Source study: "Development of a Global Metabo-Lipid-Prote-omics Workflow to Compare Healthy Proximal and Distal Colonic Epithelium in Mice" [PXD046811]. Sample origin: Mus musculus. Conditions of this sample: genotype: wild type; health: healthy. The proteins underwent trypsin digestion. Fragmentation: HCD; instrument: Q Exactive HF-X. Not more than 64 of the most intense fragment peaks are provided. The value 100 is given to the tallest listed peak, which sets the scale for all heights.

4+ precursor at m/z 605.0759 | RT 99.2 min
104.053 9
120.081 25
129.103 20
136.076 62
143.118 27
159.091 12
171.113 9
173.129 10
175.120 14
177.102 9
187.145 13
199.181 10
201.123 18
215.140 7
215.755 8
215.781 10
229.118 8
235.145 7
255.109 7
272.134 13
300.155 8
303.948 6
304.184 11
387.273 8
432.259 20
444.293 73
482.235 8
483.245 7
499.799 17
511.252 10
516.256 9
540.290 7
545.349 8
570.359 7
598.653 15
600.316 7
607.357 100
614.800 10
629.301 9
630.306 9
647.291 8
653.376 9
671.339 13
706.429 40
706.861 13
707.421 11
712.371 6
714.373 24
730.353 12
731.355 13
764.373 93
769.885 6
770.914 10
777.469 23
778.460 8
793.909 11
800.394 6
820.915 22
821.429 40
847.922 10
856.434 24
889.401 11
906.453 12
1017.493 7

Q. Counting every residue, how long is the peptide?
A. It contains 22 residues.

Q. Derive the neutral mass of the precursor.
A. 2416.274 Da = 4 × (m/z − 1.00728).

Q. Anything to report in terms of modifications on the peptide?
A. No reportable modification.

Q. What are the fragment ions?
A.
ion	m/z
Imm-M	104.053
Imm-F	120.081
Imm-Y	136.076
int AV-28	143.118
int AV	171.113
y1	175.120
int DL-28	201.123
int DL	229.118
b2-17	255.109
b2	272.134
int LAD	300.155
y5^2	304.184
y3	387.273
y4	444.293
int PNLAD	511.252
b4	516.256
y5	607.357
b11^2	614.800
b5	647.291
b12^2	671.339
y6	706.429
b13^2	706.861
b14^2	764.373
y7	777.469
b15^2	820.915
b16-17^2	847.922
b16^2	856.434
b8	889.401
b9	1017.493

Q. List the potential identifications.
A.
1. DRPFMGGQKPNLADLAVYGVLR | 99%

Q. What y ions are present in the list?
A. y1, y3, y4, y5, y6 and y7.

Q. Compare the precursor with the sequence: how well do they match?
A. Error +2.5 ppm vs. calculated m/z 605.0744.

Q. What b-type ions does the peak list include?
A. b2, b4, b5, b8, b9, b11, b12, b13, b14, b15 and b16.

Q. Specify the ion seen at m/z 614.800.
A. You are looking at b11^2 at m/z 614.800, which corresponds to the first 11 residues (DRPFMGGQKPN), charge 2+.